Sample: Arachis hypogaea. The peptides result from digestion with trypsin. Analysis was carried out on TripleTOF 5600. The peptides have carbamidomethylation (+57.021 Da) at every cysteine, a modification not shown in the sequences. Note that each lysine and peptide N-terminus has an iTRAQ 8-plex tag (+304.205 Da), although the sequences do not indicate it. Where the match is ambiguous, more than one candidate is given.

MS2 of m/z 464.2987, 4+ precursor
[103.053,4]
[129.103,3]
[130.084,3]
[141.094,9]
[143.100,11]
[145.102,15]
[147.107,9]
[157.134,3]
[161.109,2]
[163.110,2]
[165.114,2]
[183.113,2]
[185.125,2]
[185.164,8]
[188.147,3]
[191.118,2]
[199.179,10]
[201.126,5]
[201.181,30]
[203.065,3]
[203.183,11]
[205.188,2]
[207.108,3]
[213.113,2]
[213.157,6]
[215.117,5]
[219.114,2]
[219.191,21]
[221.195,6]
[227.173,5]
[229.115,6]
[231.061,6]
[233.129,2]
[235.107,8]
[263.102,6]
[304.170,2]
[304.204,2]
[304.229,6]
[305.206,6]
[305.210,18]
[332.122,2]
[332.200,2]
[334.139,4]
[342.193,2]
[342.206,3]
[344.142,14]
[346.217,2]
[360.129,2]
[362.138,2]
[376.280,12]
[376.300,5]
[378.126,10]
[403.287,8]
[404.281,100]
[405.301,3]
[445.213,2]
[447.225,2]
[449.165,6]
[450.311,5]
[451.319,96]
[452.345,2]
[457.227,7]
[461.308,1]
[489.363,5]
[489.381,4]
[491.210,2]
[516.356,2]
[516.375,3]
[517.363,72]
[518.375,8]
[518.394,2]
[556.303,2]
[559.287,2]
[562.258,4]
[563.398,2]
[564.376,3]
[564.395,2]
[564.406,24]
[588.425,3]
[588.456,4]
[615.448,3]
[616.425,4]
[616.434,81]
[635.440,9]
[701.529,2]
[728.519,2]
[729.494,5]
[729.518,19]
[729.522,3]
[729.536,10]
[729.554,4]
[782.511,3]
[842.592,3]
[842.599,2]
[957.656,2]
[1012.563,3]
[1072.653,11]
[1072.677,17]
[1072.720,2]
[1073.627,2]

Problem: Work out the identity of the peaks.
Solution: 451.319 y1 +K, 564.406 y2 +I, 635.440 y3 +A, 782.511 y4 +F, 1012.563 y6 +DD, 404.281 b1 +V, 517.363 b2 +L, 616.434 b3 +V, 729.518 b4 +L, 842.599 b5 +L, 1072.653 b7 +DD, 376.280 a1, 489.363 a2, 191.118 int(FA-CO), 203.065 int(DD-CO), 219.114 int(FA), 231.061 int(DD), 235.107 int(DF-CO), 263.102 int(DF), 332.200 int(FAI), 334.139 int(DFA), 342.206 int(LLD), 447.225 int(DFAI), 449.165 int(DDFA), 457.227 int(LLDD)

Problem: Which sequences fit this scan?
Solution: VLVLLDDFAIK
Confidence: 99%

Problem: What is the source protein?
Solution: Dolichyl-diphosphooligosaccharide--protein glycosyltransferase 48 kDa subunit (Ahy_B03g068147, A0A445A8R7), residues 30 to 40.

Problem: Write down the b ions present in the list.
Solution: b1, b2, b3, b4, b5 and b7.